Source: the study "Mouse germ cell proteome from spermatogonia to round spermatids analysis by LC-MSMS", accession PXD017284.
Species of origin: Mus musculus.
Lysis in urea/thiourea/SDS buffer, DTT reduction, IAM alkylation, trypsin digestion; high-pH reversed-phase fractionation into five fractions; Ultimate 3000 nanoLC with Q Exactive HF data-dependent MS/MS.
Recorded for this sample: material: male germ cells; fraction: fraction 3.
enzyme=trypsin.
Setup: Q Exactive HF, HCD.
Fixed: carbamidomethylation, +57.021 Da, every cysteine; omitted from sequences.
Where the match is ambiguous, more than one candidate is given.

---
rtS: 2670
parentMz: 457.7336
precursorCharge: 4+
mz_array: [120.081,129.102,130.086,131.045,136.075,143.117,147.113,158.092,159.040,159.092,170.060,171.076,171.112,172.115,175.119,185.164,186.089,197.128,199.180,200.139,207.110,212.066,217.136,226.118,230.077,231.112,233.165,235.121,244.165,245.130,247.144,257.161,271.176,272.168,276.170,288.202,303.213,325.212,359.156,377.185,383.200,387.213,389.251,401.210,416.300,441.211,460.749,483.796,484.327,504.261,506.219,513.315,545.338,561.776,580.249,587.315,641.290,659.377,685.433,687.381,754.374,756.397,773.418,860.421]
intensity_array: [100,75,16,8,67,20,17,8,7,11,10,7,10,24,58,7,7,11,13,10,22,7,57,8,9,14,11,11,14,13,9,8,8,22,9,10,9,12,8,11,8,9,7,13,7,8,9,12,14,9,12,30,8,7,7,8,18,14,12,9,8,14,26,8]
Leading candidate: KFLESTDSFNNELKR (0.99)
Modified residues: none | Formula: C80H126N22O27 | Calculated monoisotopic mass: 1826.9163 Da | Bonds covered: 11 of 14 | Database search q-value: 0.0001 | Protein match: SWI/SNF-related matrix-associated actin-dependent regulator of chromatin subfamily E member 1 (Smarce1, O54941) | Residues: 258-272 | Protein's organism: Mus musculus | Stretches of unproven order: K1-F2, E4-T6
Labelled peaks: 120.081: imm. F, 158.092: y1-NH3, 175.119: y1, 200.139: y3-NH3^2, 276.170: b2, 303.213: y2, 387.213: y6^2, 389.251: b3, 416.300: y3, 460.749: y7^2, 504.261: y8^2, 545.338: y4, 561.776: y9^2, 587.315: b5-H2O, 659.377: y5, 756.397: y6-NH3, 773.418: y6